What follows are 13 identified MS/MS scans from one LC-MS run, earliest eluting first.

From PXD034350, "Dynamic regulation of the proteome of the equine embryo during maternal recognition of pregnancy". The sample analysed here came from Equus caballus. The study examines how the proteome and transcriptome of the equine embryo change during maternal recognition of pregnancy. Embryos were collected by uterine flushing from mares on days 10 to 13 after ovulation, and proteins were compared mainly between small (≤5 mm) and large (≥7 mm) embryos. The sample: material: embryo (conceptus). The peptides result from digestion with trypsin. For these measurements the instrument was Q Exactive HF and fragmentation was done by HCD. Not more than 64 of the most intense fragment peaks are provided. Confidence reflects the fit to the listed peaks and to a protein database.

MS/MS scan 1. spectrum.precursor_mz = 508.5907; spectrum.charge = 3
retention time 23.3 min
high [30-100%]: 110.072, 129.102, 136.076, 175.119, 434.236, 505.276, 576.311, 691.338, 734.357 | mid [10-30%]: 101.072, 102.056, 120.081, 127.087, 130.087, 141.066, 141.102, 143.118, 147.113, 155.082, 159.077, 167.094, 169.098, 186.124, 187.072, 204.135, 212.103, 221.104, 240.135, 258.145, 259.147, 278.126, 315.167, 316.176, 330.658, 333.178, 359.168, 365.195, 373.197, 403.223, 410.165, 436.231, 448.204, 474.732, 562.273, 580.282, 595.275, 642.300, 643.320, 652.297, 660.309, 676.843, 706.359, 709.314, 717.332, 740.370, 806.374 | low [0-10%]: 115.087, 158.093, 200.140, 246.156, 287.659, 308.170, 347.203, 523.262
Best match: VQHASGPGVDAASTAR
ID confidence: firm, 99%
What each peak is:
175.119 → y1
246.156 → y2
347.203 → y3
434.236 → y4
505.276 → y5
576.311 → y6
691.338 → y7
365.195 → b3
436.231 → b4
523.262 → b5
580.282 → b6
734.357 → b8
474.732 → b10²⁺
158.093 → y1-NH3
562.273 → b6-H2O
660.309 → b7-NH3
330.658 → b7-NH3²⁺
717.332 → b8-NH3
359.168 → b8-NH3²⁺
200.140 → a2
706.359 → a8
127.087 → int. GP-CO
141.066 → int. AS-H2O
155.082 → int. GP
159.077 → int. AS
187.072 → int. DA
212.103 → int. GPG
101.072 → immonium Q
110.072 → immonium H

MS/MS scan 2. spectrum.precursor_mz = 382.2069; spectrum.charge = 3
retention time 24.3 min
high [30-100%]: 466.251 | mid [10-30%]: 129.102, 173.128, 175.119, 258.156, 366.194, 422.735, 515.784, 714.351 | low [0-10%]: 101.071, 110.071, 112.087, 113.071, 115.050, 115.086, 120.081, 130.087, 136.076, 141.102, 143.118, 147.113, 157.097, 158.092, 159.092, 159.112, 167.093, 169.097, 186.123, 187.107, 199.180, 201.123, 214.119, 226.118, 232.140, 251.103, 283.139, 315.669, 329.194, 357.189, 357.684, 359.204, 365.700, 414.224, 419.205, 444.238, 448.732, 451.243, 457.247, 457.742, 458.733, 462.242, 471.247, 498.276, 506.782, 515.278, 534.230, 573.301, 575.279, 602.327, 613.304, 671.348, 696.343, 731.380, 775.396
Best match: GGVSITDRPSR
ID confidence: firm, 99%
What each peak is:
175.119 → y1
359.204 → y3
258.156 → y4²⁺
315.669 → y5²⁺
731.380 → y6
366.194 → y6²⁺
422.735 → y7²⁺
466.251 → y8²⁺
515.784 → y9²⁺
115.050 → b2
214.119 → b3
515.278 → b6
158.092 → y1-NH3
498.276 → y4-NH3
613.304 → y5-NH3
714.351 → y6-NH3
357.189 → y6-H2O²⁺
414.224 → y7-NH3²⁺
457.247 → y8-H2O²⁺
457.742 → y8-NH3²⁺
506.782 → y9-H2O²⁺
283.139 → b4-H2O
186.123 → a3
129.102 → int. GV-CO
157.097 → int. GV
159.112 → int. VS-CO
169.097 → int. VS-H2O
173.128 → int. SI-CO
187.107 → int. VS
201.123 → int. SI
112.087 → immonium R-NH3

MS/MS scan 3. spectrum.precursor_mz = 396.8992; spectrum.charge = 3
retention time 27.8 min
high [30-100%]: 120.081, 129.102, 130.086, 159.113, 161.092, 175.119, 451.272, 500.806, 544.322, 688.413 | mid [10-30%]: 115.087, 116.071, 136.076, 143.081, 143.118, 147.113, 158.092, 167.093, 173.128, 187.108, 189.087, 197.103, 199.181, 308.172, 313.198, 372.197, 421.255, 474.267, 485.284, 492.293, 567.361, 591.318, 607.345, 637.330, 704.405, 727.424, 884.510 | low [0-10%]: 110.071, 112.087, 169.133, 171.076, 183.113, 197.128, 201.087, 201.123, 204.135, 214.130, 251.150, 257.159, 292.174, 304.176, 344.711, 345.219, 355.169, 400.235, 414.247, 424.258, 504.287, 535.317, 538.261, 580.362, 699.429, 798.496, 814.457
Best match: TSVGRPVAFVR
ID confidence: firm, 99%
What each peak is:
175.119 → y1
421.255 → y3
492.293 → y4
688.413 → y6
344.711 → y6²⁺
451.272 → y8²⁺
500.806 → y9²⁺
544.322 → y10²⁺
189.087 → b2
158.092 → y1-NH3
257.159 → y2-NH3
414.247 → y7-NH3²⁺
884.510 → y8-NH3
535.317 → y10-H2O²⁺
171.076 → b2-H2O
161.092 → a2
159.113 → int. SV-CO
169.133 → int. PV-CO
187.108 → int. SV
197.128 → int. PV
214.130 → int. GR
313.198 → int. VGR
112.087 → immonium R-NH3
120.081 → immonium F

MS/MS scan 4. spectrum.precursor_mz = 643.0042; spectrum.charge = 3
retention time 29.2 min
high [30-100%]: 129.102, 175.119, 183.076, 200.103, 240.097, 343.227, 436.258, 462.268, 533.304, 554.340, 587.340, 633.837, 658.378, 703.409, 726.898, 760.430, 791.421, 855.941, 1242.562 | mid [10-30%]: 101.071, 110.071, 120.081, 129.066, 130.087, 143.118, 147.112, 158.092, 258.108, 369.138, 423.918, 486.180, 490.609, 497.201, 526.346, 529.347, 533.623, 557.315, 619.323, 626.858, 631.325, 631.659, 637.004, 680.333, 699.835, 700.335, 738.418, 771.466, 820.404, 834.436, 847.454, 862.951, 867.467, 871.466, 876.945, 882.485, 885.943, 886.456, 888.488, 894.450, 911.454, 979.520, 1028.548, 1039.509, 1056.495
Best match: VRGLGAPSEGDQGGLASTVR
ID confidence: good, 90%
What each peak is:
175.119 → y1
462.268 → y4
533.304 → y5
703.409 → y7
760.430 → y8
888.488 → y9
554.340 → b6
738.418 → b8
867.467 → b9
1039.509 → b11
876.945 → b19²⁺
158.092 → y1-NH3
871.466 → y9-NH3
120.081 → b2-NH3²⁺
526.346 → a6
637.004 → p-H2O³⁺
486.180 → int. PSEGD
101.071 → immonium Q

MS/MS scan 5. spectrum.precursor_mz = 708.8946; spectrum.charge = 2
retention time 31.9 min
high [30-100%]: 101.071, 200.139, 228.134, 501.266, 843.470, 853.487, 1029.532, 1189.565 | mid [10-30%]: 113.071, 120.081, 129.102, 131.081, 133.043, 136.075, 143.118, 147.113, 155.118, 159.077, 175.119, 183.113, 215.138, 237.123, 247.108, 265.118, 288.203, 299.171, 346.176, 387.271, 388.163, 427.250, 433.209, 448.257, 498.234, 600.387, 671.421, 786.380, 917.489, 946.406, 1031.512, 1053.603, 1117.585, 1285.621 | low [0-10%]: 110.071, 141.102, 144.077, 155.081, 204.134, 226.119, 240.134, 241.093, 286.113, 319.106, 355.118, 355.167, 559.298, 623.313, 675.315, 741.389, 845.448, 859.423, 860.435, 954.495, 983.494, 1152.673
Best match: YTVSIPENLKPR
ID confidence: good, 90%
What each peak is:
175.119 → y1
853.487 → y7
427.250 → y7²⁺
1053.603 → y9
1152.673 → y10
265.118 → b2
247.108 → b2-H2O
346.176 → b3-H2O
433.209 → b4-H2O
237.123 → a2
136.075 → immonium Y

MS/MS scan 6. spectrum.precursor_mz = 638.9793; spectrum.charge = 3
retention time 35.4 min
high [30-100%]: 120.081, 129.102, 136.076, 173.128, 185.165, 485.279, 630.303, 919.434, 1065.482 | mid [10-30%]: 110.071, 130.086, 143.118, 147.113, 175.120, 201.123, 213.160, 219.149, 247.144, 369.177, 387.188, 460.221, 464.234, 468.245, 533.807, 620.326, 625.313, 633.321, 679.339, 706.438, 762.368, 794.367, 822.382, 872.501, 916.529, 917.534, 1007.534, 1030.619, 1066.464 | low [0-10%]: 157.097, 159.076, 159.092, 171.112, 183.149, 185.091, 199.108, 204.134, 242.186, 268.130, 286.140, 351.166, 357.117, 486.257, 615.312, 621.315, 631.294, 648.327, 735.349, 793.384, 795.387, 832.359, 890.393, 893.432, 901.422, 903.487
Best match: SIPTSTVFYPSDGVSTEK
ID confidence: good, 90%
What each peak is:
147.113 → y1
464.234 → y4
620.326 → y6
735.349 → y7
822.382 → y8
919.434 → y9
460.221 → y9²⁺
201.123 → b2
486.257 → b5
129.102 → y1-H2O
130.086 → y1-NH3
901.422 → y9-H2O
1065.482 → y10-NH3
468.245 → b5-H2O
173.128 → a2
268.130 → int. PTS-H2O
286.140 → int. PTS
387.188 → int. PTST
633.321 → int. PTSTVF
120.081 → immonium F
136.076 → immonium Y

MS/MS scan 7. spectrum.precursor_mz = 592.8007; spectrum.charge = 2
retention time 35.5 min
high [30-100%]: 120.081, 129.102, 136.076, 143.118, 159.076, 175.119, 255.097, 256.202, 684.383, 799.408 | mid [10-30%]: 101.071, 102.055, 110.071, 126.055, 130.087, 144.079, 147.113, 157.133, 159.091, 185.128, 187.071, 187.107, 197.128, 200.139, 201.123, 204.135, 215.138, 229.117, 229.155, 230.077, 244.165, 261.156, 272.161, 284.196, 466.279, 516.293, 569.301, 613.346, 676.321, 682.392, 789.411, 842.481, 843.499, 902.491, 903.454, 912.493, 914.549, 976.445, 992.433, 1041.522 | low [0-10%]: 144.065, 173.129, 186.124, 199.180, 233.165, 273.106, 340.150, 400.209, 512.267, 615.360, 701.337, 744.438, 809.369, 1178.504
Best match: [+42.0106]-TEIDAFYKR
ID confidence: firm, 99%
What each peak is:
175.119 → y1
466.279 → y3
613.346 → y4
684.383 → y5
799.408 → y6
400.209 → y6²⁺
912.493 → y7
144.065 → b1
273.106 → b2
512.267 → y8-H2O²⁺
255.097 → b2-H2O
102.055 → immonium E
120.081 → immonium F
136.076 → immonium Y

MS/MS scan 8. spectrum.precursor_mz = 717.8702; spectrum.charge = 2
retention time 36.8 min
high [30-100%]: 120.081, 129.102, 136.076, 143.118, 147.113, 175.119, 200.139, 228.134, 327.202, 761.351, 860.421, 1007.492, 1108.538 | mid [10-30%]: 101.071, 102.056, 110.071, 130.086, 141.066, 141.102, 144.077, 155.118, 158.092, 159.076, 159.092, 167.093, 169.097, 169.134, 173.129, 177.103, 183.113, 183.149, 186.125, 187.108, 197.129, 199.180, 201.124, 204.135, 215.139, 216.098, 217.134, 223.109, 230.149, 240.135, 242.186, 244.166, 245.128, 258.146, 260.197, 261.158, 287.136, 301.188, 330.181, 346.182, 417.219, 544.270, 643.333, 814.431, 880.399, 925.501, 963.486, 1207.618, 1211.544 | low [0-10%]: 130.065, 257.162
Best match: NLVTFVSQEAGNR
ID confidence: firm, 99%
What each peak is:
175.119 → y1
346.182 → y3
417.219 → y4
761.351 → y7
860.421 → y8
1007.492 → y9
1108.538 → y10
228.134 → b2
327.202 → b3
158.092 → y1-NH3
200.139 → a2
101.071 → immonium Q
102.056 → immonium E
120.081 → immonium F

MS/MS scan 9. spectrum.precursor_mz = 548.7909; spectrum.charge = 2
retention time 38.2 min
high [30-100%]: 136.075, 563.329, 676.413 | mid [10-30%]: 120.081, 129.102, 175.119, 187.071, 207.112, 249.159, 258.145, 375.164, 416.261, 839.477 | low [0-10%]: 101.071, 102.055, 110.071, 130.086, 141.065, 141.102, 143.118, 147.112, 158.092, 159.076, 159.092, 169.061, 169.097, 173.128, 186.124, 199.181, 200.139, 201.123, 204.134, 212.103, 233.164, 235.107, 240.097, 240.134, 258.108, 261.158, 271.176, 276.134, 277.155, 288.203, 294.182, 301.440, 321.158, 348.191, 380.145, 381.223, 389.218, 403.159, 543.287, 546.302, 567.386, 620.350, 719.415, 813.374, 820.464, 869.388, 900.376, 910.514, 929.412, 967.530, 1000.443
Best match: EGAYLFQLR
ID confidence: firm, 99%
What each peak is:
175.119 → y1
288.203 → y2
416.261 → y3
563.329 → y4
676.413 → y5
839.477 → y6
910.514 → y7
967.530 → y8
187.071 → b2
258.108 → b3
158.092 → y1-NH3
271.176 → y2-NH3
546.302 → y4-NH3
169.061 → b2-H2O
240.097 → b3-H2O
403.159 → b4-H2O
102.055 → a1
159.076 → a2
207.112 → int. AY-CO
233.164 → int. LF-CO
235.107 → int. AY
249.159 → int. YL-CO
261.158 → int. LF
276.134 → int. FQ
277.155 → int. YL
348.191 → int. AYL
389.218 → int. LFQ
101.071 → immonium Q
120.081 → immonium F
136.075 → immonium Y

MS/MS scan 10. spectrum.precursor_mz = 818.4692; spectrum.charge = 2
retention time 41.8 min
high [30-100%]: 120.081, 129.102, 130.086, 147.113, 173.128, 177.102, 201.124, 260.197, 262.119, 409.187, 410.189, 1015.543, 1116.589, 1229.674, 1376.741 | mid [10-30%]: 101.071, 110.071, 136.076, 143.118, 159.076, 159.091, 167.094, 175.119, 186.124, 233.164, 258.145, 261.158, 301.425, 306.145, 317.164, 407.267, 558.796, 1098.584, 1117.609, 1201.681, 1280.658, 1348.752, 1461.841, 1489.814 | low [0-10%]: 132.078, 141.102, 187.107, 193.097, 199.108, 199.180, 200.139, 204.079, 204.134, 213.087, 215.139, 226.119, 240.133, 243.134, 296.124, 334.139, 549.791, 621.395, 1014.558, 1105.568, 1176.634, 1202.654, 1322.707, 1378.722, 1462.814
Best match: SLLESLRTDTIFLK
ID confidence: firm, 98%
What each peak is:
147.113 → y1
260.197 → y2
407.267 → y3
621.395 → y5
201.124 → b2
1015.543 → b9
1116.589 → b10
558.796 → b10²⁺
1229.674 → b11
1376.741 → b12
1489.814 → b13
129.102 → y1-H2O
130.086 → y1-NH3
1098.584 → b10-H2O
549.791 → b10-H2O²⁺
173.128 → a2
1201.681 → a11
1348.752 → a12
215.139 → int. TI
233.164 → int. IF-CO
243.134 → int. LE
261.158 → int. IF
120.081 → immonium F

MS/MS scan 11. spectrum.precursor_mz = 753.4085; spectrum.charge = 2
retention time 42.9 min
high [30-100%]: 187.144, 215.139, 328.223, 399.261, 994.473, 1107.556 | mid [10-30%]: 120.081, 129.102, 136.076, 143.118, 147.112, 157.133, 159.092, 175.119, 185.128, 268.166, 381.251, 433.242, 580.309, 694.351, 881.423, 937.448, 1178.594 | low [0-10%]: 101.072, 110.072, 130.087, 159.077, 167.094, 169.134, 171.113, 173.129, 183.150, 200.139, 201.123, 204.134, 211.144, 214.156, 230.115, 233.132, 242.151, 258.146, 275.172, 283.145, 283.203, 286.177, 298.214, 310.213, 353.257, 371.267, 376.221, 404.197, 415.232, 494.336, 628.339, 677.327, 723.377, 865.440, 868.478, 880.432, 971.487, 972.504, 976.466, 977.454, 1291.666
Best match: TLLAIGGWNFGTQK
ID confidence: firm, 99%
What each peak is:
147.112 → y1
275.172 → y2
376.221 → y3
433.242 → y4
580.309 → y5
694.351 → y6
880.432 → y7
937.448 → y8
994.473 → y9
1107.556 → y10
1178.594 → y11
1291.666 → y12
215.139 → b2
328.223 → b3
399.261 → b4
129.102 → y1-H2O
130.087 → y1-NH3
258.146 → y2-NH3
415.232 → y4-H2O
677.327 → y6-NH3
976.466 → y9-H2O
977.454 → y9-NH3
310.213 → b3-H2O
381.251 → b4-H2O
494.336 → b5-H2O
187.144 → a2
371.267 → a4
143.118 → int. IG-CO
157.133 → int. LA-CO
159.077 → int. GT
171.113 → int. IG
185.128 → int. LA
230.115 → int. TQ
242.151 → int. AIG
298.214 → int. LLA
101.072 → immonium Q
120.081 → immonium F
159.092 → immonium W

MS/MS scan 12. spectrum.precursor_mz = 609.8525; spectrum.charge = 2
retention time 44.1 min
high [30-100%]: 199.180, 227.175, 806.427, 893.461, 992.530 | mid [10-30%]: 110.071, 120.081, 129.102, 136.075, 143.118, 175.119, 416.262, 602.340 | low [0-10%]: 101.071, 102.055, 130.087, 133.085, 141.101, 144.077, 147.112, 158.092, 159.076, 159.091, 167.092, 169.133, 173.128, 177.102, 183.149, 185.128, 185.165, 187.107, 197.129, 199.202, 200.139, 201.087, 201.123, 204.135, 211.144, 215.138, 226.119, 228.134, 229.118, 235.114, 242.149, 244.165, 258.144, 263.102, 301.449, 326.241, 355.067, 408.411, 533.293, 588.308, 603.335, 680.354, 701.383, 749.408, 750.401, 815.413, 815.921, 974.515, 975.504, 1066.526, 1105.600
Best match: LLVSGFWGLAR
ID confidence: firm, 99%
What each peak is:
175.119 → y1
416.262 → y4
602.340 → y5
749.408 → y6
806.427 → y7
893.461 → y8
992.530 → y9
227.175 → b2
326.241 → b3
158.092 → y1-NH3
974.515 → y9-H2O
975.504 → y9-NH3
199.180 → a2
185.128 → int. LA
187.107 → int. VS
242.149 → int. GLA
120.081 → immonium F
159.091 → immonium W

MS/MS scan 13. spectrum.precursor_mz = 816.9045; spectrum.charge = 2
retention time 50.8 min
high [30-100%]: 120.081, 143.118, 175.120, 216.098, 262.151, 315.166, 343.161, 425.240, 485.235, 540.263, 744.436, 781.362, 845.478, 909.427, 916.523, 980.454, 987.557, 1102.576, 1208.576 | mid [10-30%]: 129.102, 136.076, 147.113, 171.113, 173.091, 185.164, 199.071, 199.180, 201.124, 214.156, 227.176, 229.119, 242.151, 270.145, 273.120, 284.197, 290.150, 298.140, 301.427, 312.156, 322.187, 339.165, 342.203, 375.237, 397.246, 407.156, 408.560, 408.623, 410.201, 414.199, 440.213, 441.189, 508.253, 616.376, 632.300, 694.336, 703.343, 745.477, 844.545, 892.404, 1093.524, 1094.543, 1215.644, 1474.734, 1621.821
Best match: [-17.0265]-QSLLDLAQSWGEFR
ID confidence: firm, 99%
What each peak is:
175.120 → y1
322.187 → y2
508.253 → y4
694.336 → y5
781.362 → y6
909.427 → y7
980.454 → y8
1208.576 → y10
199.071 → b2
312.156 → b3
425.240 → b4
540.263 → b5
892.404 → y7-NH3
397.246 → a4
342.203 → int. LLD
120.081 → immonium F